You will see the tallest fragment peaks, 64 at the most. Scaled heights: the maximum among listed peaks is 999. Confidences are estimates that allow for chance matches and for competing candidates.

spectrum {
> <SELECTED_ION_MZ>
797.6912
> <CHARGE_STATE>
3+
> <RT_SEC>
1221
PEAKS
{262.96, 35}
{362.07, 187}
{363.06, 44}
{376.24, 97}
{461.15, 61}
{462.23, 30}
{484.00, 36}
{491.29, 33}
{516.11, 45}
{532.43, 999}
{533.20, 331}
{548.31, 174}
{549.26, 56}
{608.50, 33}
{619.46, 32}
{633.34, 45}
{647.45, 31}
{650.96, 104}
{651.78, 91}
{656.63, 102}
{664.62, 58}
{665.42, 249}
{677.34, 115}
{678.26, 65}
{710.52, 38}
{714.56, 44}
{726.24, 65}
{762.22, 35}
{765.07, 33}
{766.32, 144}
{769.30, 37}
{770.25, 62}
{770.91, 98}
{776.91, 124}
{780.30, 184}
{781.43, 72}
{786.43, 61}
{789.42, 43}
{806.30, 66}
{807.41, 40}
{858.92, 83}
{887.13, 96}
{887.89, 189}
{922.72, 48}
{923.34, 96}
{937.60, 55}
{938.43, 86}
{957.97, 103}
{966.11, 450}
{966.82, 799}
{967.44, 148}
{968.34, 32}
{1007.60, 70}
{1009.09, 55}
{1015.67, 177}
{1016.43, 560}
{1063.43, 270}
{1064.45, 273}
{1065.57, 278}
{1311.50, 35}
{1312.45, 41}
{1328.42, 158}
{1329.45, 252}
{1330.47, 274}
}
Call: M[Oxidation]DVVGTGQC[Carbamidomethyl]HNIPC[Carbamidomethyl]EEGDK[TMT6plex] [high]
Mods: oxidation on M1, carbamidomethylation on C9, carbamidomethylation on C14 and a TMT 6/10/11-plex tag on K19
Molecular formula: C93[13C]4H156N27[15N]O36S3
Calculated monoisotopic mass: 2390.0504 Da
Precursor error: +0.6 ppm
Explained intensity: 37%
Bonds covered: 12 of 18
Source protein: Gamma-interferon-inducible protein 16 (IFI16, Q16666)
Protein positions: 343-361
Protein's organism: Homo sapiens
Observed mass: 2390.052 Da
Labelled peaks:
262.96  b2+
362.07  b3+
363.06  b3+ 13C
376.24  y1+
461.15  b4+
491.29  y2+
532.43  y7++
548.31  y3+
549.26  y3+ 13C
677.34  y4+
678.26  y4+ 13C
714.56  y10++
789.42  y5-NH3+
806.30  y5+
807.41  y5+ 13C
887.13  y13++
937.60  y14++
966.11  y15++
1015.67  y16++
1063.43  y7+
1311.50  b12-NH3+
1328.42  b12+

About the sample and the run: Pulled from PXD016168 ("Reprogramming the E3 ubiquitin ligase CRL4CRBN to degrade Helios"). Species sampled: Homo sapiens. The sample was digested using trypsin. Run on Orbitrap Fusion Lumos, fragmented with CID. Fragment masses are of low resolution, good to about 0.5 m/z.